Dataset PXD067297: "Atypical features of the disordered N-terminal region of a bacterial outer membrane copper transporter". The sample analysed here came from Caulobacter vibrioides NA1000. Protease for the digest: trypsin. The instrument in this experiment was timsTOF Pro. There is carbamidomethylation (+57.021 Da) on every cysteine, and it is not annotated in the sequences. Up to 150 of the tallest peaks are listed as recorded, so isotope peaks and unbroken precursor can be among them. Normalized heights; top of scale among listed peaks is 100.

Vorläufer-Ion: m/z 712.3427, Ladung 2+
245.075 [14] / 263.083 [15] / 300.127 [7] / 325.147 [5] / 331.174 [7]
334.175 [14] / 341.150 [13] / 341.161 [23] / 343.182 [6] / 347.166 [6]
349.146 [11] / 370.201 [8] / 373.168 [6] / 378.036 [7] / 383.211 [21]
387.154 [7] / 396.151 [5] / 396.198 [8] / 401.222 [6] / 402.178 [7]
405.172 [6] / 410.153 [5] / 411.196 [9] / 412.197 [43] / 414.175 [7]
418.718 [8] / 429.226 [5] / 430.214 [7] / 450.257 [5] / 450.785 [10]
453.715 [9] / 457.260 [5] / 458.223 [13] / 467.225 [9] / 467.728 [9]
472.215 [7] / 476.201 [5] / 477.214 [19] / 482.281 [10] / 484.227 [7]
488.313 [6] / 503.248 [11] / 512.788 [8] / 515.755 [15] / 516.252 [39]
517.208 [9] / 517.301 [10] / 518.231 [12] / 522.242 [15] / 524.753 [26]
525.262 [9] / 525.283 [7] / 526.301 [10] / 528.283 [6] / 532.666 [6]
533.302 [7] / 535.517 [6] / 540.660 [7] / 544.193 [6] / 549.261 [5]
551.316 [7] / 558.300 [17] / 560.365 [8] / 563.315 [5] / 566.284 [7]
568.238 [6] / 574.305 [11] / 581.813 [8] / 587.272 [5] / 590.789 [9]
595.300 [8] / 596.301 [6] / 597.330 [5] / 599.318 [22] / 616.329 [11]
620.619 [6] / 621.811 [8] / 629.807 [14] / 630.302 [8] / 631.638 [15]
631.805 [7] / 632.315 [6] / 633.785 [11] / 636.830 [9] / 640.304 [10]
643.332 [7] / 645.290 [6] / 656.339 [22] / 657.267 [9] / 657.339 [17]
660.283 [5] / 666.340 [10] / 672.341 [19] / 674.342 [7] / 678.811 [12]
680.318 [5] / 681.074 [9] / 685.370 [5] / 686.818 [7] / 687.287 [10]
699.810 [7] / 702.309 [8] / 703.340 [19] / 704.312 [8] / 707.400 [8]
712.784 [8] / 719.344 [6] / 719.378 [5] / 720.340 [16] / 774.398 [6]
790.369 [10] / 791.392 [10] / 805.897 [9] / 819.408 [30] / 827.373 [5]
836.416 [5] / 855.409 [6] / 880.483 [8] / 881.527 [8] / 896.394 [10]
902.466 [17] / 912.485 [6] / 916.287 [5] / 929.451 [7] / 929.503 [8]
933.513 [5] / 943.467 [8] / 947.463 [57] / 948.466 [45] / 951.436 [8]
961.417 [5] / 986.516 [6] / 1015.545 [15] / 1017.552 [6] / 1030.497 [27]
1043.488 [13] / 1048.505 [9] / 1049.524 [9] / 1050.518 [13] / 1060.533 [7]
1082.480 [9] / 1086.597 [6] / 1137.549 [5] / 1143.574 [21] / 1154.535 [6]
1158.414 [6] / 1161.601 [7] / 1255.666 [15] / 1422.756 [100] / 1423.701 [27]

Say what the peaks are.
y2-18 245.075 | y2 263.083 | internal GYQ 349.146 | b4-18 411.196 | internal QTLD 458.223 | y4 477.214 | b5 528.283 | y5-18 587.272 | b6 599.318 | b7 656.339 | b7 iso1 657.339 | p-18^2 703.340 | b8 819.408 | y8 896.394 | b9-18 929.451 | b9 947.463 | b9 iso1 948.466 | b10-18 1030.497 | b10 1048.505 | b11-18 1143.574 | b11 1161.601

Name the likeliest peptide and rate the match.
VPMTVAGYQTLDE (0.99)

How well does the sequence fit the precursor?
A theoretical m/z of 712.3423 puts the error at +0.5 ppm.

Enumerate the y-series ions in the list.
y2, y4 and y8.